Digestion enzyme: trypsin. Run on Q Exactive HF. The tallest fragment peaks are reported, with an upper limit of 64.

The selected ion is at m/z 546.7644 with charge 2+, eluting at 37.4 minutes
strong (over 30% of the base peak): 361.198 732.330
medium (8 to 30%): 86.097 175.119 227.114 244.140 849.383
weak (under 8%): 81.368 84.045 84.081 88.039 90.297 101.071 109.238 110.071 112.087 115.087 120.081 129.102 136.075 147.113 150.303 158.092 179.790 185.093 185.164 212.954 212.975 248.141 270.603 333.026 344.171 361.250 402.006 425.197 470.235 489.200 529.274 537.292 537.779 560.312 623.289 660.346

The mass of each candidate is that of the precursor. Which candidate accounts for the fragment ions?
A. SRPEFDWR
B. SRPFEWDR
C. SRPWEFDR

It is A, SRPEFDWR. Matches (b and y ions) = 8 for A, 4 for B and 4 for C.

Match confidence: 90%
Matched peaks:
- y2, 361.198
- b6, 732.330
- y1, 175.119
- b2-NH3, 227.114
- y6, 849.383
- b2, 244.140
- y6^2+, 425.197
- imm(F), 120.081
- internal-PEFD, 489.200
- y1-NH3, 158.092
- b4, 470.235
- imm(R-NH3), 112.087
- y4, 623.289
- y2-NH3, 344.171
- imm(E-H2O), 84.045
- imm(D), 88.039